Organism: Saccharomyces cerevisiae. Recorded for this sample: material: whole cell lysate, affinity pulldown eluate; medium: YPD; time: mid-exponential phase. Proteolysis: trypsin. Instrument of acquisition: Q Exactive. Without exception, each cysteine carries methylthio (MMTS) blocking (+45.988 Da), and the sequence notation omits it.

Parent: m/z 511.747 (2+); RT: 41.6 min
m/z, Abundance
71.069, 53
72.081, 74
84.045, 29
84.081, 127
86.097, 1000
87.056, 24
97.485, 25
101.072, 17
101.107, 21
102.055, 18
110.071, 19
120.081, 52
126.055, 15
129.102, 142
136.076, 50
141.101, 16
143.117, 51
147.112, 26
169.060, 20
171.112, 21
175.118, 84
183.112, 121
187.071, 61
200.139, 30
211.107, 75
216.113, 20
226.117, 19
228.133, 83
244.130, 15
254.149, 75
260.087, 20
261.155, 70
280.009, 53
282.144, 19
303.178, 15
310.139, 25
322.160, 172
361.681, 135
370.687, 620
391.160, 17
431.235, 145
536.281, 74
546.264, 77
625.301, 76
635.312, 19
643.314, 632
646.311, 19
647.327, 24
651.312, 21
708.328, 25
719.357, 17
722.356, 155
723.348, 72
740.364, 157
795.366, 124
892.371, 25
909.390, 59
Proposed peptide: LNSGDFQNK 99%
Modified residues: none
Monoisotopic mass: 1021.4829 Da
Protein: SVF1-like protein YDR222W (YDR222W, Q04925)
Taxon: Saccharomyces cerevisiae
Residues whose order the peaks leave open: L1-N2, F6-Q7
Peak identities: imm. L/I (86.097) | y(1)-18 (129.102) | imm. K-17 (84.081) | y(7) (795.366) | b(2) (228.133) | b(2)-17 (211.107) | y(4) (536.281) | y(2) (261.155) | imm. F (120.081) | a(2) (200.139) | imm. Q-17 (84.045) | y(1) (147.112) | y(8)-17 (892.371) | y(6) (708.328) | imm. N (87.056) | imm. K (101.107) | y(5) (651.312) | int SGD (260.087) | int DFQ (391.160) | imm. Q (101.072) | y(2)-17 (244.130)